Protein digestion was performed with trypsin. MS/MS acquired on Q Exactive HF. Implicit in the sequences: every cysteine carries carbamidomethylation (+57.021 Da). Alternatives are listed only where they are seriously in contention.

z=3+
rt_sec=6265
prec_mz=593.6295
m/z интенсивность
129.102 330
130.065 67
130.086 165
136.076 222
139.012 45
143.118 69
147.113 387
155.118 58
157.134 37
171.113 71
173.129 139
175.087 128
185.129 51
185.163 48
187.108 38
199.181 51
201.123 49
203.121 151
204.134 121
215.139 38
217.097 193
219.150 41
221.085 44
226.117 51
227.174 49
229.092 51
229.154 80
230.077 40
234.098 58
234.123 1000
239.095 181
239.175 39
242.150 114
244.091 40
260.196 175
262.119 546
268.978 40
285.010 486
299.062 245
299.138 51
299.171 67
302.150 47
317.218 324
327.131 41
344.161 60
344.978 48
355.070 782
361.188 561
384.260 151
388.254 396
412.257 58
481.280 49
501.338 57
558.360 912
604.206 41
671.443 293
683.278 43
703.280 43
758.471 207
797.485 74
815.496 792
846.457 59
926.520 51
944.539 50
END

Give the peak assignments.
147.113: y1, 260.196: y2, 317.218: y3, 388.254: y4, 501.338: y5, 558.360: y6, 671.443: y7, 758.471: y8, 815.496: y9, 944.539: y10, 262.119: b2, 361.188: b3, 129.102: y1-H2O, 130.086: y1-NH3, 797.485: y9-H2O, 926.520: y10-H2O, 344.161: b3-NH3, 703.280: b6-H2O, 234.123: a2, 143.118: internal LG-CO, 157.134: internal LA-CO, 171.113: internal LG, 173.129: internal SL-CO, 185.129: internal LA, 201.123: internal SL, 229.092: internal NN, 230.077: internal DN, 242.150: internal GLA, 244.091: internal NE, 299.171: internal GLAG

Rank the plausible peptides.
NFVMDNNEGSLGLAGLK (near certain, 99%)

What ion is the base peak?
That peak, m/z 234.123, is a2: the first 2 residues (NF), charge 1+, minus CO.

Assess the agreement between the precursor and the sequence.
Theoretical m/z 593.6296; mass error -0.1 ppm.

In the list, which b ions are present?
b2 and b3.

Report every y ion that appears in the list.
y1, y2, y3, y4, y5, y6, y7, y8, y9 and y10.